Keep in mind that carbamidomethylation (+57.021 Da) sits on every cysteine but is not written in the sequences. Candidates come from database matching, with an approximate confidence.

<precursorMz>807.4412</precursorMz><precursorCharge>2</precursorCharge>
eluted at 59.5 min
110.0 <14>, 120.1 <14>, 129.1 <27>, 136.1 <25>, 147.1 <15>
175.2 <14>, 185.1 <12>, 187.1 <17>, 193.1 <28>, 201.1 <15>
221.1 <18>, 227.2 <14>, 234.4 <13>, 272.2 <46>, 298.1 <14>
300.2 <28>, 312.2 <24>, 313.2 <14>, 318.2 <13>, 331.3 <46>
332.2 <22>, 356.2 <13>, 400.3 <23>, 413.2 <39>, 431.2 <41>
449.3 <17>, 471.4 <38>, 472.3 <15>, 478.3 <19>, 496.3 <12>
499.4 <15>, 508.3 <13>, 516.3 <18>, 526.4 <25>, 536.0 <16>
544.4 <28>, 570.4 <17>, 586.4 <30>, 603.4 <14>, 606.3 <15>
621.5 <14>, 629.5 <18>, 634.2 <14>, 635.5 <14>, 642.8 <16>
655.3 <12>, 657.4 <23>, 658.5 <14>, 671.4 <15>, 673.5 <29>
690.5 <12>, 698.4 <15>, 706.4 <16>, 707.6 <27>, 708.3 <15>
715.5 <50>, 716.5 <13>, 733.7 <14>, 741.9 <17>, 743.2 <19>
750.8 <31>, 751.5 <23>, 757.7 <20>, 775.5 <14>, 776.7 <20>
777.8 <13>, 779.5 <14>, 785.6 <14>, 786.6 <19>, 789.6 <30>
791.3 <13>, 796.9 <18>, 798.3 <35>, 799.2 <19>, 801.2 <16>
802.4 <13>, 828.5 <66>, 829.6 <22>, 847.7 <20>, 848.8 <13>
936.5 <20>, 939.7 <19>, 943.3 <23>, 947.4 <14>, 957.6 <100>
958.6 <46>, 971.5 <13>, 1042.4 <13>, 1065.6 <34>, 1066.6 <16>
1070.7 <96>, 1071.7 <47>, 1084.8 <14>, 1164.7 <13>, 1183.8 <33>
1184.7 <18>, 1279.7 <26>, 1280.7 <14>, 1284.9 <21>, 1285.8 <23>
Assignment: LSETLLELEDAKPR
Conf.: secure, 99%
PTMs: none; Elemental formula: C70H120N18O25; Share of listed intensity explained: 42%; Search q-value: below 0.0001; From protein: Transmembrane protein (TGME49_250900, A0A125YY36); Residues: 245-258
Annotation: 175.2 y1; 201.1 b2; 272.2 y2; 312.2 b3-H2O; 400.3 y3; 431.2 b4; 471.4 y4; 472.3 y4 13C; 526.4 b5-H2O; 536.0 y9^2+; 544.4 b5; 586.4 y5; 629.5 a6; 657.4 b6; 707.6 y12^2+; 715.5 y6; 716.5 y6 13C; 786.6 b7; 798.3 precursor-H2O^2+; 828.5 y7; 829.6 y7 13C; 957.6 y8; 958.6 y8 13C; 1070.7 y9; 1071.7 y9 13C; 1183.8 y10; 1184.7 y10 13C; 1284.9 y11

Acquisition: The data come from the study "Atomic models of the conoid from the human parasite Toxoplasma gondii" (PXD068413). The sample under study is from Toxoplasma gondii. The proteins were cleaved with trypsin. Measurements were performed with Orbitrap Eclipse as the instrument. Fragment tolerance: 0.5 m/z.